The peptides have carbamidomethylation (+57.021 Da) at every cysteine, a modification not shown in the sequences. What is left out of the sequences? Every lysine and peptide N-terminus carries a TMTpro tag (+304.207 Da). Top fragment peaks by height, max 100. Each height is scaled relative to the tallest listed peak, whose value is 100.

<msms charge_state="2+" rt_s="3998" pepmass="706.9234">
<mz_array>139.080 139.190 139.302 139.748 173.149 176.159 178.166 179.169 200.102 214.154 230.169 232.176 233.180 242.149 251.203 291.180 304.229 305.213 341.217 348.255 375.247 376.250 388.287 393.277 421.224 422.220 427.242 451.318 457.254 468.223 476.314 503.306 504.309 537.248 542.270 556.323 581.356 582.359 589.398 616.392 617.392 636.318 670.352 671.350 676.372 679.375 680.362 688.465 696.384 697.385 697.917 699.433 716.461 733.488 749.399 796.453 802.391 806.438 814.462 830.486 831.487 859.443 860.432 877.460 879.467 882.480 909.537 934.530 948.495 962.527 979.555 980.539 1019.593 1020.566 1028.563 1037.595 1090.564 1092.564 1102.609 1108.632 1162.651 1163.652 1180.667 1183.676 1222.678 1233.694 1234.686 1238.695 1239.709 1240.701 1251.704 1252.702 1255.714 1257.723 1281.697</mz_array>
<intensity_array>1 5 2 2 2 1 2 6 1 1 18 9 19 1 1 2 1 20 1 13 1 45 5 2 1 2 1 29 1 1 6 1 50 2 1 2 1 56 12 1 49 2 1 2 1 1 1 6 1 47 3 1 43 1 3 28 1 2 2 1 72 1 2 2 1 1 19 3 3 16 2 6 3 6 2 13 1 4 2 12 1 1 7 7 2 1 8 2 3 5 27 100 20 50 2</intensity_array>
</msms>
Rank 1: AQLVDMK
Probability correct: 0.99
Runners-up: -
Calculated monoisotopic mass: 1411.8354 Da | Mass error: -2.2 ppm | Precursor neutral mass: 1411.832 Da | Stretches of unproven order: none
Matched peaks: int(QL-CO) at 214.154, int(QL) at 242.149, tag ion at 305.213, int(QLV) at 341.217, a1 at 348.255, b1 at 376.250, y1 at 451.318, a2 at 476.314, b2 at 504.309, y2 at 582.359, a3 at 589.398, b3 at 617.392, y3-H2O at 679.375, y3-NH3 at 680.362, a4 at 688.465, y3 at 697.385, p-H2O++ at 697.917, b4-NH3 at 699.433, b4 at 716.461, y4 at 796.453, b5-NH3 at 814.462, b5 at 831.487, y5 at 909.537, a6 at 934.530, b6 at 962.527, y6-H2O at 1019.593, y6-NH3 at 1020.566, y6 at 1037.595

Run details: This one is from Homo sapiens. The enzyme used for digestion was trypsin. MS/MS on Orbitrap Exploris 480, fragmentation by HCD.